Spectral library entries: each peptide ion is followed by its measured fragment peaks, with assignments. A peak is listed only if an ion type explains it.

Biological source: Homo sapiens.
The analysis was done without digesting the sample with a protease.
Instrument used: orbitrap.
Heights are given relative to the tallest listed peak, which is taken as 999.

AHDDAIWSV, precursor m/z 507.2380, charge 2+
m_z: 72.081; I: 535; label: imm. V
m_z: 86.097; I: 999; label: imm. L/I
m_z: 110.072; I: 93; label: imm. H
m_z: 118.087; I: 274; label: y1
m_z: 159.092; I: 258; label: imm. W
m_z: 187.108; I: 41; label: y2-18
m_z: 205.118; I: 470; label: y2
m_z: 209.103; I: 67; label: b2
m_z: 324.130; I: 31; label: b3
m_z: 391.199; I: 40; label: y3
m_z: 439.157; I: 39; label: b4
m_z: 510.195; I: 297; label: b5
m_z: 595.283; I: 142; label: a6
m_z: 623.278; I: 349; label: b6
m_z: 809.356; I: 39; label: b7
Conf.: almost certain

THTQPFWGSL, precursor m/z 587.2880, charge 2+
m_z: 84.045; I: 75; label: imm. Q-17
m_z: 86.097; I: 999; label: imm. L/I
m_z: 101.071; I: 109; label: imm. Q
m_z: 110.072; I: 58; label: imm. H
m_z: 117.066; I: 84; label: int. GS-28
m_z: 120.081; I: 258; label: imm. F
m_z: 132.102; I: 756; label: y1
m_z: 145.061; I: 233; label: int. GS
m_z: 159.092; I: 611; label: imm. W
m_z: 201.123; I: 206; label: y2-18
m_z: 217.133; I: 72; label: int. PF-28
m_z: 219.134; I: 669; label: y2
m_z: 239.114; I: 365; label: b2
m_z: 244.108; I: 86; label: int. WG
m_z: 245.128; I: 132; label: int. PF
m_z: 258.145; I: 349; label: y3-18
m_z: 276.155; I: 94; label: y3
m_z: 283.140; I: 49; label: b5(2+)
m_z: 313.130; I: 46; label: int. WGS-18
m_z: 322.151; I: 93; label: b3-18
m_z: 331.139; I: 158; label: int. WGS
m_z: 334.155; I: 47; label: int. FW
m_z: 340.161; I: 132; label: b3
m_z: 367.173; I: 41; label: int. HTQ
m_z: 431.207; I: 113; label: int. PFW
m_z: 444.225; I: 84; label: y4-18
m_z: 449.713; I: 85; label: b7(2+)
m_z: 450.210; I: 311; label: b4-18
m_z: 462.236; I: 74; label: y4
m_z: 468.220; I: 619; label: b4
m_z: 478.224; I: 76; label: b8(2+)
m_z: 488.230; I: 73; label: int. PFWG
m_z: 547.266; I: 37; label: b5-18
m_z: 565.274; I: 78; label: b5
m_z: 575.260; I: 52; label: int. PFWGS
m_z: 684.350; I: 238; label: a6
m_z: 688.340; I: 86; label: y6-18
m_z: 694.328; I: 130; label: b6-18
m_z: 695.319; I: 49; label: b6-17
m_z: 706.353; I: 125; label: y6
m_z: 712.341; I: 817; label: b6
m_z: 870.424; I: 73; label: a7
m_z: 880.408; I: 183; label: b7-18
m_z: 898.421; I: 219; label: b7
m_z: 937.430; I: 114; label: b8-18
m_z: 955.438; I: 276; label: b8
m_z: 1024.462; I: 120; label: b9-18
m_z: 1042.465; I: 133; label: b9
Conf.: almost certain

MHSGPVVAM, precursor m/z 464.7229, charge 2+
m_z: 72.081; I: 999; label: imm. V
m_z: 104.053; I: 159; label: imm. M
m_z: 110.072; I: 116; label: imm. H
m_z: 150.058; I: 885; label: y1
m_z: 203.084; I: 28; label: y2-18
m_z: 221.096; I: 523; label: y2
m_z: 269.106; I: 134; label: b2
m_z: 338.128; I: 34; label: b3-18
m_z: 356.139; I: 79; label: b3
m_z: 413.159; I: 48; label: b4
m_z: 581.286; I: 79; label: a6
m_z: 591.269; I: 62; label: b6-18
m_z: 609.281; I: 618; label: b6
m_z: 680.359; I: 164; label: a7
m_z: 690.339; I: 82; label: b7-18
m_z: 708.350; I: 462; label: b7
m_z: 761.380; I: 59; label: b8-18
m_z: 779.385; I: 64; label: b8
Conf.: almost certain

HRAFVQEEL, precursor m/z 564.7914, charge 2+
m_z: 84.045; I: 283; label: imm. E-18
m_z: 86.097; I: 999; label: imm. L/I
m_z: 102.055; I: 304; label: imm. E
m_z: 110.072; I: 290; label: imm. H
m_z: 120.081; I: 162; label: imm. F
m_z: 132.102; I: 336; label: y1
m_z: 243.134; I: 276; label: y2-18
m_z: 294.167; I: 64; label: b2
m_z: 499.245; I: 184; label: b8(2+)
m_z: 512.272; I: 116; label: b4
m_z: 583.347; I: 194; label: a5
m_z: 611.343; I: 354; label: b5
m_z: 711.404; I: 104; label: a6
m_z: 739.398; I: 778; label: b6
m_z: 840.449; I: 93; label: a7
m_z: 868.440; I: 888; label: b7
m_z: 997.493; I: 65; label: b8
Conf.: almost certain

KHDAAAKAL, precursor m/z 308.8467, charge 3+
m_z: 84.081; I: 965; label: imm. K-17
m_z: 86.097; I: 999; label: imm. L/I
m_z: 88.040; I: 142; label: imm. D
m_z: 110.072; I: 280; label: imm. H
m_z: 132.102; I: 338; label: y1
m_z: 182.585; I: 475; label: b3-17(2+)
m_z: 191.098; I: 466; label: b3(2+)
m_z: 203.139; I: 115; label: y2
m_z: 218.103; I: 191; label: b4-17(2+)
m_z: 249.135; I: 882; label: b2-17
m_z: 271.176; I: 250; label: int. AAK
m_z: 324.130; I: 140; label: int. HDA
m_z: 331.234; I: 416; label: y3
m_z: 342.214; I: 329; label: int. AAAK
m_z: 363.177; I: 94; label: b3-18
m_z: 364.161; I: 853; label: b3-17
m_z: 381.188; I: 287; label: b3
m_z: 402.271; I: 959; label: y4
m_z: 435.199; I: 816; label: b4-17
m_z: 452.225; I: 159; label: b4
m_z: 473.308; I: 308; label: y5
m_z: 506.236; I: 151; label: b5-17
m_z: 594.293; I: 97; label: b6
Conf.: almost certain

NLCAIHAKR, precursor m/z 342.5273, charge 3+
m_z: 175.119; I: 248; label: y1
m_z: 200.140; I: 157; label: a2
m_z: 303.215; I: 48; label: y2
m_z: 374.252; I: 297; label: y3
m_z: 511.311; I: 999; label: y4
m_z: 624.394; I: 249; label: y5
m_z: 695.434; I: 212; label: y6
m_z: 798.444; I: 269; label: y7
Conf.: almost certain